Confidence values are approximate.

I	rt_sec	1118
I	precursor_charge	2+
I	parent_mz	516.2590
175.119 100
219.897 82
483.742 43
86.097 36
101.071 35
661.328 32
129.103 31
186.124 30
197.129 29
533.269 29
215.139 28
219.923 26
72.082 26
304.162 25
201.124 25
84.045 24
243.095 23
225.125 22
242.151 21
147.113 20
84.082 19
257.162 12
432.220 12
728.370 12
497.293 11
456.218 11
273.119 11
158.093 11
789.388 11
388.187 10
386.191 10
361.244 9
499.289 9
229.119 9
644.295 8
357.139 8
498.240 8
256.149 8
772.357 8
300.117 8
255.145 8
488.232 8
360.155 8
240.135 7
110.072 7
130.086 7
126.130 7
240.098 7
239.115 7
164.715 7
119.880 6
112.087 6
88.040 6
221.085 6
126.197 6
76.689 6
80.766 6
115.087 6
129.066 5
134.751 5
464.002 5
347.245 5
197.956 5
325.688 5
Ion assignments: y1 +R 175.12 | y2 +E 304.16 | y3 +Q 432.22 | y4 +T 533.27 | y5 +Q 661.33 | y6 +Q 789.39 | y1-NH3 158.09 | y5-NH3 644.30 | y6-NH3 772.36 | y6-H2O++ 386.19 | b2-H2O 225.13 | a2 215.14 | Imm-E-H2O 84.05 | Imm-L/I 86.10 | Imm-Q 101.07 | Imm-R-NH3 112.09
Candidate sequences:
1. ELQQTQER (firm, 99%)
Molecular formula: C41H70N14O17
Mass error: -0.9 ppm
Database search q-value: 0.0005
Protein match: Serine/threonine-protein kinase Genghis Khan (gek, Q9W1B0)
Protein positions: 677-684
Protein's organism: Drosophila melanogaster

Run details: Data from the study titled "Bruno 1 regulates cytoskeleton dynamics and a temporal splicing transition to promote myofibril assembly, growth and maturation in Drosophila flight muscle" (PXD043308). This one is from Drosophila melanogaster. Conditions of this sample: material: flight muscle. Protein digestion was performed with trypsin. Note that the data were acquired on Q Exactive HF with HCD fragmentation.